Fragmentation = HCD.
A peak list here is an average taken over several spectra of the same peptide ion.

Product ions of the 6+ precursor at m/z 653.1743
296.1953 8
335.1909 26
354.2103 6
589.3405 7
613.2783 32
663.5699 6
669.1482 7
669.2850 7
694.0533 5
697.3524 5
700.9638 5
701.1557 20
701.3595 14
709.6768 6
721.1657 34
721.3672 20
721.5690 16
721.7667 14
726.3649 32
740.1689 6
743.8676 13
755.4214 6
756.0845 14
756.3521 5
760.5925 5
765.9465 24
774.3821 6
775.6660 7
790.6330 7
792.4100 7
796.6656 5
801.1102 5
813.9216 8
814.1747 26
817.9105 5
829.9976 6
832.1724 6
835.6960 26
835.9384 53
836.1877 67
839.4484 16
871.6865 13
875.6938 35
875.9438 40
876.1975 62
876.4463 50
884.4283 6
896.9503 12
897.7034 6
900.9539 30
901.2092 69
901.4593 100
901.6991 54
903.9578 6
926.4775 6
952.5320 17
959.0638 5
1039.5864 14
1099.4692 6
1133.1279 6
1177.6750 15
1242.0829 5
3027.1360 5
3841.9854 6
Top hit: VTITC(+57.02)SASSRVGYMHWYQQKPGKAPKLLIYDTSK (prob. 90%)
Formula: C176H277N47O50S2
Monoisotopic mass: 3913.0019 Da
Matched intensity: 18%
Residues whose order the peaks leave open: V1-M14, Y17-Q19, P21-A24, P25-K26, Y30-D31, T32-K34
Assigned peaks: 296.1953 = b(3)-H2O; 335.1909 = y(3); 589.3405 = y(10)²⁺; 613.2783 = y(5); 726.3649 = y(6); 755.4214 = y(19)³⁺; 765.9465 = y(14)²⁺; 801.1102 = y(20)³⁺; 829.9976 = y(15)²⁺; 839.4484 = y(7); 952.5320 = y(8); 1039.5864 = y(18)²⁺; 1177.6750 = y(10)